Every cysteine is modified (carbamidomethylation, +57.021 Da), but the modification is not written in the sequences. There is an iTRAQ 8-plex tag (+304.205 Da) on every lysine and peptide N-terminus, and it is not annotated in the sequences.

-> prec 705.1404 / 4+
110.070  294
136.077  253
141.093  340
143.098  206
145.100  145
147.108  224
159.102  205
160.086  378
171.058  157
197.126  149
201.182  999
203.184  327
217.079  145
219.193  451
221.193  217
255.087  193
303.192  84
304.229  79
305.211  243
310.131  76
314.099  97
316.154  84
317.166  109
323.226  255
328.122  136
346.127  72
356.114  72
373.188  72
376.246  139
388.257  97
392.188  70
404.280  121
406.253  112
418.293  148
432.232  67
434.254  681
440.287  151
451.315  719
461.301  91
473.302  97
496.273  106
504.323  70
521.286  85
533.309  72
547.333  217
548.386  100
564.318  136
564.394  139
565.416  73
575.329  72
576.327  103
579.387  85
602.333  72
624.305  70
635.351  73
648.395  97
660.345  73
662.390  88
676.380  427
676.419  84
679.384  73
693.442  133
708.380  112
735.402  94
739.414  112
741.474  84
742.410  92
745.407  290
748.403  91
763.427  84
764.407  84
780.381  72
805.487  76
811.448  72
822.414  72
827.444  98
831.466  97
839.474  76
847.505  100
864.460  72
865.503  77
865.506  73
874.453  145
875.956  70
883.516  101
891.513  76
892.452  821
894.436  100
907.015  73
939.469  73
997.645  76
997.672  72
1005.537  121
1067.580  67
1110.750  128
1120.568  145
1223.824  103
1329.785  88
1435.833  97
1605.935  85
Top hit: EIESEIDSEEELINKK [99%]
Calculated monoisotopic mass: 2816.5423 Da
Intensity explained: 30%
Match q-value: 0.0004
Protein: DNA replication licensing factor MCM6 (Mcm6, P97311)
Species: Mus musculus
Precursor neutral mass: 2816.532 Da
Stretches of unproven order: S8-E9, N14-K15
Fragment ions: 305.211 = intact tag | 406.253 = a1 | 434.254 = b1 | 451.315 = y1 | 547.333 = b2 | 648.395 = a3 | 676.380 = b3 | 741.474 = y7++ | 745.407 = b4-H2O | 763.427 = b4 | 864.460 = a5 | 874.453 = b5-H2O | 892.452 = b5 | 907.015 = y10++ | 997.672 = y3 | 1005.537 = b6 | 1110.750 = y4 | 1120.568 = b7 | 1223.824 = y5

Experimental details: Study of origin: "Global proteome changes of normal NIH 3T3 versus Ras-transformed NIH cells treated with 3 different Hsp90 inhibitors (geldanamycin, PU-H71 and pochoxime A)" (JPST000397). The sample derives from Mus musculus. Sample details: material: cultured fibroblast cells; time: 24 h treatment; medium: DMEM with 10% fetal bovine serum; mixed in run: normal NIH-3T3 and Ras-transformed NIH-3T3 cells treated with vehicle (DMSO), geldanamycin, PU-H71 or pochoxime A. The protease used was trypsin. The instrument was TripleTOF 5600.